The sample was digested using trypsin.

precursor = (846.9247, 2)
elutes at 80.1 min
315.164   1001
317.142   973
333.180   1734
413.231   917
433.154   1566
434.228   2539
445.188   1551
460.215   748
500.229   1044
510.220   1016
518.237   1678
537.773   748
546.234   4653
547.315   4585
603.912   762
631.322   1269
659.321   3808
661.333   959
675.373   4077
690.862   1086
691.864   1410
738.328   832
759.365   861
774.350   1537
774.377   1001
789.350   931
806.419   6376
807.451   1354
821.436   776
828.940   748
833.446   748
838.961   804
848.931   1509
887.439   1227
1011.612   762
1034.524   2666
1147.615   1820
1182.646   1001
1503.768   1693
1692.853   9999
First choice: TSEDLLDLMQITTGR
Confidence: 99%
Monoisotopic mass: 1691.8400 Da
Mass error: -3.0 ppm
Neutral mass: 1691.835 Da
Residues whose order the peaks leave open: T1-D4, T13-R15
Peaks accounted for: 333.180 = y3+, 434.228 = y4+, 547.315 = y5+, 675.373 = y6+, 806.419 = y7+, 1034.524 = y9+, 1147.615 = y10+, 433.154 = b4+, 546.234 = b5+, 659.321 = b6+, 774.350 = b7+, 887.439 = b8+, 631.322 = a6+, 445.188 = internal SEDL